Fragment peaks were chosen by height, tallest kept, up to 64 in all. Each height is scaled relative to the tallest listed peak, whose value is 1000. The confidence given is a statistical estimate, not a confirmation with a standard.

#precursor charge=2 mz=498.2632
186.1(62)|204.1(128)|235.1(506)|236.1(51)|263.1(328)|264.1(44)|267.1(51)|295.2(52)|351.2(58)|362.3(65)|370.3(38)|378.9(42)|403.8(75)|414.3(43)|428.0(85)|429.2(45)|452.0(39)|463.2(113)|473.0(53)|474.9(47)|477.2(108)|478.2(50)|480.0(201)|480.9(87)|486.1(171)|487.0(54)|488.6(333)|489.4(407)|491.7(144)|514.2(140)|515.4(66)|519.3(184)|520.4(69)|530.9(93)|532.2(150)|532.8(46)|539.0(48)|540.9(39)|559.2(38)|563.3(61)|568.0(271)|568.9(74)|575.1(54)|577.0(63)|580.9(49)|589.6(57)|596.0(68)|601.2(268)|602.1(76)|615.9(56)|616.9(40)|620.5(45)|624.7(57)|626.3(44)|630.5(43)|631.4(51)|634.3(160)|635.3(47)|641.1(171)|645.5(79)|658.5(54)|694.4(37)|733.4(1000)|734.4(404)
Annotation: a2 = 235.1, b2 = 263.1, b3 = 362.3, b4 = 477.2, p-H2O(2+) = 489.4, y5 = 519.3, y5 M+1 = 520.4, b6 = 631.4, y6 = 634.3, y6 M+1 = 635.3, y7 = 733.4, y7 M+1 = 734.4
Peptide matches:
- YVVDPGFAK	strong
Mods: none | Molecular formula: C48H70N10O13 | Calculated monoisotopic mass: 994.5124 Da | Precursor error: -0.5 ppm | Bonds covered: 4 of 8 | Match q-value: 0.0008 | Source protein: RNA helicase (CHLRE_07g349100v5, A0A2K3DL77) | Location: 802-810 | Taxon: Chlamydomonas reinhardtii | Measured neutral mass: 994.512 Da | Order taken from the database: Y1-V2, P5-G6, F7-K9

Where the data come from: The sample is from Chlamydomonas reinhardtii. Sample details: run type: fraction series; strain: UTEX 2337 (cell wall-less); material: whole cells; extract: nuclear extract (CelLytic PN kit); method: size exclusion fractionation (BioSep-SEC-s4000), Orbitrap Fusion; fraction: 27. Enzyme: trypsin. MS2 resolution: low (0.5 m/z tolerance).